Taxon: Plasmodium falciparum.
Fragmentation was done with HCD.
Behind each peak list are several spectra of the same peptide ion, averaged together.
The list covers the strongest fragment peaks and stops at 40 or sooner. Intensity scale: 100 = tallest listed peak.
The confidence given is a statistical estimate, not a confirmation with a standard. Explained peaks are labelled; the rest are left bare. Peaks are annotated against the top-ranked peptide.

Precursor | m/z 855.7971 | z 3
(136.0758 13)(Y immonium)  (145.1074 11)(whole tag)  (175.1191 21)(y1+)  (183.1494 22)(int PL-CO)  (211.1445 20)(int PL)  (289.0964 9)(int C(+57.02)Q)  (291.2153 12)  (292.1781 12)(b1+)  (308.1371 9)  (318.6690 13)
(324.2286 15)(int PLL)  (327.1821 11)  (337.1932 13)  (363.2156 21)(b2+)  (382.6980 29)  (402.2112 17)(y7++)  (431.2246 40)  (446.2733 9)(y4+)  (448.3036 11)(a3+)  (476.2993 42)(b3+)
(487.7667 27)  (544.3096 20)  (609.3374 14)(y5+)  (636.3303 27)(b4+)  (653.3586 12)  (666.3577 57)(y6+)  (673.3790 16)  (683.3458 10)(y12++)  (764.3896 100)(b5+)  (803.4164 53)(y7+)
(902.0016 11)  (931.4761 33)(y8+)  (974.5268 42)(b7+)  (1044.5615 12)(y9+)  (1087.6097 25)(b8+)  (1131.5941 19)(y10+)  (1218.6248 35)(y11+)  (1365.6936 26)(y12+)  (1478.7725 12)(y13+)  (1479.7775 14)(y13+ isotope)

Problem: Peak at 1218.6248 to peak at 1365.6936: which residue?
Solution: The residue mass of phenylalanine (F) is 147.0684, which matches the gap of 147.0688.

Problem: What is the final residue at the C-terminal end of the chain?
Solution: Arginine, R.

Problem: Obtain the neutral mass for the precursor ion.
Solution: 2564.369 Da; that is (m/z − 1.00728) times 3.

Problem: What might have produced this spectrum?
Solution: (+144.10)-FALC(+57.02)QPLLLFSSLQHGYSLAR - 99%

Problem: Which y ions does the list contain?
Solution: y1, y4, y5, y6, y7, y8, y9, y10, y11, y12 and y13.

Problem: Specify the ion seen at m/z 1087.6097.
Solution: The annotation at m/z 1087.6097 is b8+, which stands for the first 8 residues (FALCQPLL), charge 1+.